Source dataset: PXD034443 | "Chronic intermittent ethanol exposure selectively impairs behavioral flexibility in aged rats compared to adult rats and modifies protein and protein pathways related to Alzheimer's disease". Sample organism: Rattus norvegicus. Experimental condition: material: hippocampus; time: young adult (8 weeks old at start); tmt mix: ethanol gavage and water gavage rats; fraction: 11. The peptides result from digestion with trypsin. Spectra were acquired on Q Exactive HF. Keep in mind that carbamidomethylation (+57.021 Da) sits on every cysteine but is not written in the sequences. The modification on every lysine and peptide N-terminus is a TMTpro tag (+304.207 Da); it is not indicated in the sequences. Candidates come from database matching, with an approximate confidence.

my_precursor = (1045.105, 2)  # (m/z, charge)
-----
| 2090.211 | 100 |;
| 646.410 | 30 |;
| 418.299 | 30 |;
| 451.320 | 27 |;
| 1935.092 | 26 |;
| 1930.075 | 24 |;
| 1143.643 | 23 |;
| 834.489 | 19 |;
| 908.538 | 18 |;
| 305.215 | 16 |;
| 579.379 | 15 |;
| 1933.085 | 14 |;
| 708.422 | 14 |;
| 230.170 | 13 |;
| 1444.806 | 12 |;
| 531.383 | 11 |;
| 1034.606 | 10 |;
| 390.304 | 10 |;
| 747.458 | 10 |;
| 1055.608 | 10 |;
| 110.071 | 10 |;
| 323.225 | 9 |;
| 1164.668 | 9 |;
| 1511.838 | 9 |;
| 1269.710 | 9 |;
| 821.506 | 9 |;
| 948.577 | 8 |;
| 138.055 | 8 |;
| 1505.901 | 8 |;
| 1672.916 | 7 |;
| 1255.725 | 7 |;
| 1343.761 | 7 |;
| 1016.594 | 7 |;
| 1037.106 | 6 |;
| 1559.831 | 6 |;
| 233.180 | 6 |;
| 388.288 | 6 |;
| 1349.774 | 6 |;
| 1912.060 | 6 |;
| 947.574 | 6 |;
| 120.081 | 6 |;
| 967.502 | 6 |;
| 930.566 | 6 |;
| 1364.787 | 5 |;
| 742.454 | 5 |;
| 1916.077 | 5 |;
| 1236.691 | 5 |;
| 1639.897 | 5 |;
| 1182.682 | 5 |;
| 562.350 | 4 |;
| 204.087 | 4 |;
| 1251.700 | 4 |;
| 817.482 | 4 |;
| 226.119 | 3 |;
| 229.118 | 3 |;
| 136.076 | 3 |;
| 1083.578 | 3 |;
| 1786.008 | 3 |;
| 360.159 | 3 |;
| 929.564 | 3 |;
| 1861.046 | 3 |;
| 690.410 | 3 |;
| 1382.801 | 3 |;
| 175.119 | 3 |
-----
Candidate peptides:
* LLDTSISFSLEQK (very high)
PTMs: only the fixed ones; Bonds covered: 12 of 12; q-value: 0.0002; Measured neutral mass: 2088.195 Da; Order taken from the database: none
Marked peaks: {"Imm-F": 120.081, "whole tag": 305.215, "a1": 390.304, "b1": 418.299, "y1": 451.320, "b2": 531.383, "y2-NH3": 562.350, "y2": 579.379, "b3": 646.410, "y3-H2O": 690.410, "y3": 708.422, "b4": 747.458, "y4": 821.506, "b5": 834.489, "y5": 908.538, "b6-H2O": 929.564, "b6": 947.574, "b7-H2O": 1016.594, "b7": 1034.606, "y6": 1055.608, "y8": 1255.725}